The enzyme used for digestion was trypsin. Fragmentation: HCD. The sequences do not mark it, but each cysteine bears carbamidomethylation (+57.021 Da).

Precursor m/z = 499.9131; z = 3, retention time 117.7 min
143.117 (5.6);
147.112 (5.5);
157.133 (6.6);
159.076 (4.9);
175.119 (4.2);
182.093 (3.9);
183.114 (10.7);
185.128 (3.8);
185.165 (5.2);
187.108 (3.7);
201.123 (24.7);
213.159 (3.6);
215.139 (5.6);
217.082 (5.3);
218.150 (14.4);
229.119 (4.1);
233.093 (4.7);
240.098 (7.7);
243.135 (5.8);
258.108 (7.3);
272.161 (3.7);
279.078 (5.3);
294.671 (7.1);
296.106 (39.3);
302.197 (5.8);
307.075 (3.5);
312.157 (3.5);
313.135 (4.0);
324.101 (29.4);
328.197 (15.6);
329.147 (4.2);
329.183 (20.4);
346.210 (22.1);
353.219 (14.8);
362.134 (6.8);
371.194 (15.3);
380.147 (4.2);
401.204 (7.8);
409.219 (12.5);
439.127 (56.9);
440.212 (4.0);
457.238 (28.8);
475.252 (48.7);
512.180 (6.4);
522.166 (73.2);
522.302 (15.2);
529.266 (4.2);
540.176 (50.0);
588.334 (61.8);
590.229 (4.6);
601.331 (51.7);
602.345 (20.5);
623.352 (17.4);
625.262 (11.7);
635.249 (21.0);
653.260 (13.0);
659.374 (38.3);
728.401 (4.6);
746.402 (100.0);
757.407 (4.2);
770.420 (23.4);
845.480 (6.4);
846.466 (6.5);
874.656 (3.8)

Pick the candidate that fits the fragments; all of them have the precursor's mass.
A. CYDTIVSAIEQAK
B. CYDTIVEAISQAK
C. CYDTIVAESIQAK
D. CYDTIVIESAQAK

A = CYDTIVSAIEQAK. Matched b and y ions stand at 13 for A, 9 for B, 9 for C and 9 for D.

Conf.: 99%
Labelled peaks: 147.112 = y1, 157.133 = internal AI-CO, 159.076 = internal SA, 185.128 = internal AI, 185.165 = internal IV-CO, 187.108 = internal VS, 201.123 = y2-NH3, 213.159 = internal IV, 215.139 = internal TI, 217.082 = internal DT, 218.150 = y2, 240.098 = internal EQ-H2O, 243.135 = internal IE, 258.108 = internal EQ, 272.161 = internal SAI, 294.671 = y5++, 296.106 = a2, 324.101 = b2, 328.197 = y3-H2O, 329.147 = internal EQA, 329.183 = y3-NH3, 346.210 = y3, 362.134 = internal YDT-H2O, 371.194 = internal IEQ, 380.147 = internal YDT, 401.204 = internal SAIE, 439.127 = b3, 457.238 = y4-H2O, 475.252 = y4, 512.180 = a4, 522.166 = b4-H2O, 540.176 = b4, 588.334 = y5, 625.262 = a5, 635.249 = b5-H2O, 653.260 = b5, 659.374 = y6, 728.401 = y7-H2O, 746.402 = y7, 845.480 = y8